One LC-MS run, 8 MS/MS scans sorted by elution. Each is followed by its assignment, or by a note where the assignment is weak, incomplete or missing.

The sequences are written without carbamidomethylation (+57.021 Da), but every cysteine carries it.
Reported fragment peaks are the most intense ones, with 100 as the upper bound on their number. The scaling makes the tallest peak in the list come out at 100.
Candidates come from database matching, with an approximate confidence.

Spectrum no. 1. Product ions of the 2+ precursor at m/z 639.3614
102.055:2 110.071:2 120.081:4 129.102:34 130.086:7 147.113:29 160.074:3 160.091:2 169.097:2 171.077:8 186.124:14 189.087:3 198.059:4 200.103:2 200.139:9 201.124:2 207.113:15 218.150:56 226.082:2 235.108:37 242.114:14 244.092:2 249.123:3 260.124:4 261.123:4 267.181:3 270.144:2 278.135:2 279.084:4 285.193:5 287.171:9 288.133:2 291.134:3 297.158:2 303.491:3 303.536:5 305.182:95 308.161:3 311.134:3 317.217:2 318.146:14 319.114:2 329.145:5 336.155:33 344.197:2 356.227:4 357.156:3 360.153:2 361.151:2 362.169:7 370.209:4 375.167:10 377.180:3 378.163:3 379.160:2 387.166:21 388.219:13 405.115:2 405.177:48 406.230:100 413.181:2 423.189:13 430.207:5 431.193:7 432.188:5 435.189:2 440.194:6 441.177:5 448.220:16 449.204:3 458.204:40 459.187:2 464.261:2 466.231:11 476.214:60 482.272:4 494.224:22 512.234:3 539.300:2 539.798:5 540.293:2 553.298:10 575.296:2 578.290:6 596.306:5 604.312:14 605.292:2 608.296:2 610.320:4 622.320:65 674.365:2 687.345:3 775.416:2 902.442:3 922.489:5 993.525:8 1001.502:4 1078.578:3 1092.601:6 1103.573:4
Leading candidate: no peptide assigned

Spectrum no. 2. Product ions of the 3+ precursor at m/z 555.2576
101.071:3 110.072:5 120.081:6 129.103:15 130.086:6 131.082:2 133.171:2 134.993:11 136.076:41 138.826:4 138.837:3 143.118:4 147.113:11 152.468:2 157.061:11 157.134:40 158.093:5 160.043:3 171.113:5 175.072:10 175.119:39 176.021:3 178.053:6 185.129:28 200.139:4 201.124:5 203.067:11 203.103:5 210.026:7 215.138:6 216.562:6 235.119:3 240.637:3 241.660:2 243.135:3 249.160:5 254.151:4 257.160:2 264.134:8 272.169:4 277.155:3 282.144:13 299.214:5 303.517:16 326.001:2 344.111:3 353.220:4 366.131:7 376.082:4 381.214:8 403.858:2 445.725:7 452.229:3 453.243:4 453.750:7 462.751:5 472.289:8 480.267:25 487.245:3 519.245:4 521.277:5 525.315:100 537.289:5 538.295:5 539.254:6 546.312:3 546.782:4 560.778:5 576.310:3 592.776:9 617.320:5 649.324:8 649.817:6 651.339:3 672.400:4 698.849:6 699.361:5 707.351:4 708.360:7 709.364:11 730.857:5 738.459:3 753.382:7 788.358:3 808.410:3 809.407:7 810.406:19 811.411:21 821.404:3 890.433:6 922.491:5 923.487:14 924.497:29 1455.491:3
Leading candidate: SDYLFM[Oxidation]HCLPAHR at M+1, probability 99%
Molecular formula: C73H107N21O20S2
From protein: Ornithine carbamoyltransferase (argF, A0ABT6TU46)
Location: 273-285
Ions assigned:
ion	m/z
immonium H	110.07
immonium F	120.08
immonium Y	136.08
y1-17	158.09
a2	175.07
y1	175.12
b2	203.07
y4^2+	240.64
b3	366.13
y7^2+	445.73
y4	480.27
y8-64^2+	487.25
y8^2+	519.25
int(DYLF)	539.25
y9-64^2+	560.78
y9^2+	592.78
y10-64^2+	617.32
y10^2+	649.32
y11-64^2+	698.85
y11^2+	730.86
y6	753.38
y12^2+	788.36
y7	890.43

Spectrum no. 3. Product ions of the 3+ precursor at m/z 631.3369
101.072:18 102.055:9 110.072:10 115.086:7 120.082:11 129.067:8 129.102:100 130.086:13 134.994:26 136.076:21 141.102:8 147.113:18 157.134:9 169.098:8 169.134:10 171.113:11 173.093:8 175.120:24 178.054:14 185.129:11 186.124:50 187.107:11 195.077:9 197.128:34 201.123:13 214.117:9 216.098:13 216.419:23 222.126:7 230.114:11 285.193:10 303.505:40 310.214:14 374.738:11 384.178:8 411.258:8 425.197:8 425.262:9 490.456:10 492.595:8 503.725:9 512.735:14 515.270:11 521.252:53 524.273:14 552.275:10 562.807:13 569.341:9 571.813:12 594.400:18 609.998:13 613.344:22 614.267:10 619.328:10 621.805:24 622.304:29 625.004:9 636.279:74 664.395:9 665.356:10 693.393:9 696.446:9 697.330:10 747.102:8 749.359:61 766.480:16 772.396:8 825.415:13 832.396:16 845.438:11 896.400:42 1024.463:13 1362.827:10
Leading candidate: VGKPVITATQM[Oxidation]LDSMQR at M+1, probability 99%
Molecular formula: C79H139N23O26S2
From protein: Pyruvate kinase (pyk, A0ABT6TFE9)
Location: 268-284
Ions assigned:
ion	m/z
immonium Q	101.07
a2	129.10
y1	175.12
b3	285.19
int(PVI)	310.21
b8-18^2+	374.74
b9-18^2+	425.26
y8-18^2+	503.73
y8^2+	512.74
y4	521.25
b11-18^2+	562.81
b11^2+	571.81
b6	594.40
y5	636.28
y12-17^2+	697.33
y6	749.36
b8	766.48
y7-64	832.40
y7	896.40
y8	1024.46

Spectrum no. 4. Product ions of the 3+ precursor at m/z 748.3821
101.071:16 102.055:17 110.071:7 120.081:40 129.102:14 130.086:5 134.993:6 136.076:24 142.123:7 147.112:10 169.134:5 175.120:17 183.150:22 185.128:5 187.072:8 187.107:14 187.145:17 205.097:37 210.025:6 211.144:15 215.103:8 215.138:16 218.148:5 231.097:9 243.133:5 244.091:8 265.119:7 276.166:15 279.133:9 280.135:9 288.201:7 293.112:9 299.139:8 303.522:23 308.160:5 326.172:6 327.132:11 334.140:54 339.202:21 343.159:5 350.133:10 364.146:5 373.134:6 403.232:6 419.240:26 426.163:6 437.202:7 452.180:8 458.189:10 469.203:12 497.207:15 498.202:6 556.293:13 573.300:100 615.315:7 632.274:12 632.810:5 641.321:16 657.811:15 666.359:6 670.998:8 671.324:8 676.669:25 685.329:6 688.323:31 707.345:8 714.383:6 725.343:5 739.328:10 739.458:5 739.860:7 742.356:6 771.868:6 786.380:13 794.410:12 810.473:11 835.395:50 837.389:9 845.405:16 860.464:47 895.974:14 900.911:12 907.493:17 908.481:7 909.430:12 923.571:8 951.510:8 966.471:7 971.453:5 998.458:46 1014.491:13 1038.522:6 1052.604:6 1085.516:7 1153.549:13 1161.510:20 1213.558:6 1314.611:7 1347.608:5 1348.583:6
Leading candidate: LTPLQFEVTQNNATEHPFR at M+1, probability 99%
Molecular formula: C100H152N28O31
From protein: Multifunctional fusion protein (msrB, A0ABT6TAZ5)
Location: 187-205
Ions assigned:
ion	m/z
immonium Q	101.07
immonium E	102.06
immonium H	110.07
immonium F	120.08
y1	175.12
a2	187.15
b2	215.14
y3	419.24
y4	556.29
y11^2+	657.81
y17^3+	676.67
y5	685.33
y12^2+	707.35
y13^2+	771.87
y6	786.38
y14^2+	845.41
y15-17^2+	900.91
y15^2+	909.43
y8	971.45
y17^2+	1014.49
y9	1085.52
y10	1213.56
y11	1314.61

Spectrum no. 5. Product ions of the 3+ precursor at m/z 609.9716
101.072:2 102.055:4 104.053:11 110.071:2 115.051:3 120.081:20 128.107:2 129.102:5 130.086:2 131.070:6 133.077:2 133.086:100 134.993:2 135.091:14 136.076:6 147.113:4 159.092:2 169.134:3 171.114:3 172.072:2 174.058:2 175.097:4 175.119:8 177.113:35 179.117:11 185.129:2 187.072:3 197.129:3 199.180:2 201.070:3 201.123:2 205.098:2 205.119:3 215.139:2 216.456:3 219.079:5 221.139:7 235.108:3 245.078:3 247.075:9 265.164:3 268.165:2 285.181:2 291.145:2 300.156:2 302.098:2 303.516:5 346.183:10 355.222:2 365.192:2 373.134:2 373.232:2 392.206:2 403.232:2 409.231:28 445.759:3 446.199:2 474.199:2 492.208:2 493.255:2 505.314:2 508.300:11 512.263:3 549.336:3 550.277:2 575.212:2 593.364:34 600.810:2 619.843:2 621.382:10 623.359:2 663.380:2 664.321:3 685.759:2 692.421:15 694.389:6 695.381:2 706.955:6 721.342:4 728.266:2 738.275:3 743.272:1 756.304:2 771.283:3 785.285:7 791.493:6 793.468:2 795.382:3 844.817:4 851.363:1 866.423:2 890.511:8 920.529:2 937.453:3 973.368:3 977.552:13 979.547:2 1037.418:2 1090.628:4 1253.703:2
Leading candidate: MDEGAAYLGEVALVPHR, probability 99%
Molecular formula: C80H126N22O25S
From protein: Aminopeptidase (KB449_06415, A0ABT6TE27)
Location: 307-323
Ions assigned:
ion	m/z
immonium E	102.06
immonium M	104.05
immonium H	110.07
immonium Y	136.08
y1	175.12
y3^2+	205.12
a2	219.08
b2	247.08
int(LGE)	300.16
int(DEG)	302.10
int(DEGA)	373.13
y3-17	392.21
y3	409.23
y4	508.30
b6	575.21
y5	621.38
y6	692.42
b7	738.28
y7	791.49
b8	851.36
y8	920.53
y9	977.55
b10	1037.42
y10	1090.63
y11	1253.70

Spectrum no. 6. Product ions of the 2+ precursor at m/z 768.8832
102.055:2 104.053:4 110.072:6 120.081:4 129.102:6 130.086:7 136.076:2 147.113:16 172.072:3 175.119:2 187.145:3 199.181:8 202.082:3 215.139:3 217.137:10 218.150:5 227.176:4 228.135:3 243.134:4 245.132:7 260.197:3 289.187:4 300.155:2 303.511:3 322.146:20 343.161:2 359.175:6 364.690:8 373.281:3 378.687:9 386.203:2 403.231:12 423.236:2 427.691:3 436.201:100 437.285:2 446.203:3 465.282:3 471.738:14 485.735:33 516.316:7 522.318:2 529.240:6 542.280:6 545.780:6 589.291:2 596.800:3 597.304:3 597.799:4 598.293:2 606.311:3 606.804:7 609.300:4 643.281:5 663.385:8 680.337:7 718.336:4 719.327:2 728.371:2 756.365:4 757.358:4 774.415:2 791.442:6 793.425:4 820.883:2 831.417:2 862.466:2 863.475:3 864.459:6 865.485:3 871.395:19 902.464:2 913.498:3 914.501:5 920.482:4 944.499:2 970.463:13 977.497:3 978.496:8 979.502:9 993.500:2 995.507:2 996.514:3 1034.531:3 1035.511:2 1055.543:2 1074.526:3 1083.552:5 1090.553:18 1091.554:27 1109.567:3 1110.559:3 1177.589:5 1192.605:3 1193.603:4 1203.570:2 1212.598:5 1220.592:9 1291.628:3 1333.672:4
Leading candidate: MLNSPEAIAGEFTR at M+1, probability 99%
Molecular formula: C66H106N18O22S
From protein: Pitrilysin family protein (KB449_14310, A0ABT6TH27)
Location: 369-382
Ions assigned:
ion	m/z
immonium E	102.06
immonium M	104.05
immonium F	120.08
y1	175.12
a2	217.14
b2	245.13
b3	359.18
y3	423.24
b4	446.20
y10^2+	545.78
y11^2+	589.29
y5	609.30
y6	680.34
y7	793.43
y8	864.46
y9	993.50
y10	1090.55
y10 13C	1091.55
y11	1177.59
y12	1291.63

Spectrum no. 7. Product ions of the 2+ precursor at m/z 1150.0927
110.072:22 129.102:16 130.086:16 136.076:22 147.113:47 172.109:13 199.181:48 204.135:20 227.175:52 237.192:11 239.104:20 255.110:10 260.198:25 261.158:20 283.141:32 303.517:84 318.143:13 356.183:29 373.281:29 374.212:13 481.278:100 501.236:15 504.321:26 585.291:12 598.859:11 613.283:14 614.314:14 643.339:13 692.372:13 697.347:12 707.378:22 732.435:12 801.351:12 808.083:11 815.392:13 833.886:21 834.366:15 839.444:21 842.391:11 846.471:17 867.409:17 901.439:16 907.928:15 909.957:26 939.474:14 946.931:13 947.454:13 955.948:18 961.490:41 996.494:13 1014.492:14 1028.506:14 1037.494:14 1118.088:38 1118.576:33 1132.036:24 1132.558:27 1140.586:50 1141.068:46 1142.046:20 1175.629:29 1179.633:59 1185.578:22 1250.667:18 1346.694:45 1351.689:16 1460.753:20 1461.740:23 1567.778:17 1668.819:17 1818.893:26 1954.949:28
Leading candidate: IITH[Oxidation]PNFNGNTLDNDIMLIK, probability 75%
Ions assigned:
ion	m/z
immonium H	110.07
y1-18	129.10
y1-17	130.09
y1	147.11
a2	199.18
b2	227.18
int(TH[Oxidation])	255.11
y2	260.20
y3	373.28
b4	481.28
y4	504.32
b6	692.37
y6	732.44
b7	839.44
y7	846.47
y16-17^2+	901.44
y16^2+	909.96
y8	961.49
y18-17^2+	1028.51
precursor-18^2+	1141.07
y10	1175.63
y12	1346.69
y13	1460.75
b14	1567.78
y16	1818.89
y17-17	1954.95

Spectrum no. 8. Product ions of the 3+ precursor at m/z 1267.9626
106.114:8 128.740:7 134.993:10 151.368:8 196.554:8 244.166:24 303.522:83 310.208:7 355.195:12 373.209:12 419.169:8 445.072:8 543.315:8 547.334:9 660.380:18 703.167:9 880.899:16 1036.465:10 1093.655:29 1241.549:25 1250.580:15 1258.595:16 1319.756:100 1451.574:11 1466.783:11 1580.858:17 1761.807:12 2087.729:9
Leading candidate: DTTTGDTLCDEKNPVILESMNFPEPVIQLAVEPK at M+1, probability 90%
Molecular formula: C165H266N40O58S2
Ions assigned:
ion	m/z
y2	244.17
y3-18	355.20
y3	373.21
b4	419.17
y5	543.32
y10^2+	547.33
y12^2+	660.38
b16^2+	880.90
b19-18^2+	1036.47
y10	1093.66
b22^2+	1241.55
y12	1319.76
b13	1451.57
y14	1580.86

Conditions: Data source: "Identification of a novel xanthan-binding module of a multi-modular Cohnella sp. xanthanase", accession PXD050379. Origin (species): Cohnella sp. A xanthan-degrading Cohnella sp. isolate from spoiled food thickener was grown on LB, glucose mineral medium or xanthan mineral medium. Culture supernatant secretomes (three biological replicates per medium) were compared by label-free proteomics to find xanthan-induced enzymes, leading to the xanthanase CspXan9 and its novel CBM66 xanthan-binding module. The sample: strain: 56 VKM B-36720; genome: JAZDQE000000000; material: culture supernatant (secretome); extract: in-gel tryptic digest. Digestion enzyme: trypsin. Mass spectrometer Q Exactive HF, fragmentation HCD.